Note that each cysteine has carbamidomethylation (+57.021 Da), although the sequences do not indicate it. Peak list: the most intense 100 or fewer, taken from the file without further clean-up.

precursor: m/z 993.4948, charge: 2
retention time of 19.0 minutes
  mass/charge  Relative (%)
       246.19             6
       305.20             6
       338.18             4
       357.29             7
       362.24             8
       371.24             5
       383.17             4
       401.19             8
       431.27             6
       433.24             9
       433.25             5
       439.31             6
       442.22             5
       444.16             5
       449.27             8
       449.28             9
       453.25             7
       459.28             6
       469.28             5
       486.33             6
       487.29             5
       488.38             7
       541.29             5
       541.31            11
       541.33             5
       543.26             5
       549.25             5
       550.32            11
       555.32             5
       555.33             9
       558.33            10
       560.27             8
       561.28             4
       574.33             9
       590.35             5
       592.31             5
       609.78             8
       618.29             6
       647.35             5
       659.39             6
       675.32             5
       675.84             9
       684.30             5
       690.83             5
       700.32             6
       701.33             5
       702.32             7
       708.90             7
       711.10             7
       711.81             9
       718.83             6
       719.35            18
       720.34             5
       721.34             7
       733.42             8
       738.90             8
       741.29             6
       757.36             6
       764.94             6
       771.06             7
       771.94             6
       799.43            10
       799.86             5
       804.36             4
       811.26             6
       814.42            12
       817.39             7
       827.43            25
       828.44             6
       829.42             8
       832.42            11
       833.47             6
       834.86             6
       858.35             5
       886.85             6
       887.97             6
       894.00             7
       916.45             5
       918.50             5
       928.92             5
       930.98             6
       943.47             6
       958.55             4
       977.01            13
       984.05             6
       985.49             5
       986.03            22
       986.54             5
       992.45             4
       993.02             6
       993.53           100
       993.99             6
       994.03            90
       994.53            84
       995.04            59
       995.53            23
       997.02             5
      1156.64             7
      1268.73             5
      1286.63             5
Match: ITASNACLTIIN(deam)YTSNTK [very low]; or ITASN(deam)ACLTIINYTSNTK [very low]
These differ only in where the modification sits.
Neutral mass: 1984.975 Da
Peak labels for the first candidate: 362.24 (y3) | 449.28 (y4) | 550.32 (y5) | 1268.73 (y11) | 558.33 (b6) | 431.27 (y4-H2O) | 469.28 (b5-H2O) | 541.31 (b6-NH3) | 700.32 (b7-H2O) | 814.42 (b8-NH3) | 459.28 (a5)

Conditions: This sample is of Saccharomyces cerevisiae origin. Sample details: strain: BY4741; material: isolated vacuoles; genotype: vps35 deletion; time: stationary phase. The protein sample was treated with trypsin for digestion. MS2 resolution: low (0.5 m/z tolerance).